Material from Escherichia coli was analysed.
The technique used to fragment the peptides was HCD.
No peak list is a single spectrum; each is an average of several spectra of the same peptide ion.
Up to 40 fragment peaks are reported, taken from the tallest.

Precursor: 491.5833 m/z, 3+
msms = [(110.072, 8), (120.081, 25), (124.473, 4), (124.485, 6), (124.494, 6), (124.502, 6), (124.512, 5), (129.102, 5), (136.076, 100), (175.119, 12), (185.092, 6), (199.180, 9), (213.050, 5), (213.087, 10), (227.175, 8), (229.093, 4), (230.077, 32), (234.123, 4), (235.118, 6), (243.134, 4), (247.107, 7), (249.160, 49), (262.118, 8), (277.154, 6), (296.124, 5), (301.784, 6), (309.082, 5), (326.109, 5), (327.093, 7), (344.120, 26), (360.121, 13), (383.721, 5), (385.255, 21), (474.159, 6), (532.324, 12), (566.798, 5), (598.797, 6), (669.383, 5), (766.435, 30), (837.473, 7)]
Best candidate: YLPDM[Oxidation]APHFPLR, 0.99
PTMs: oxidation on M5; Theoretical neutral mass: 1471.7282 Da; Backbone bonds with an ion: 7 of 11; Order not fixed by the main ion series: Y1-L2, P3-M5, P10-L11
Interpreted peaks:
110.072  immonium H
120.081  immonium F
136.076  immonium Y
175.119  y1
185.092  PD-28 internal
213.087  PD internal
235.118  PH internal
249.160  a2
277.154  b2
360.121  PDM[Oxidation] internal
383.721  y6^2
385.255  y3
532.324  y4
566.798  y10-64^2
598.797  y10^2
669.383  y5
766.435  y6
837.473  y7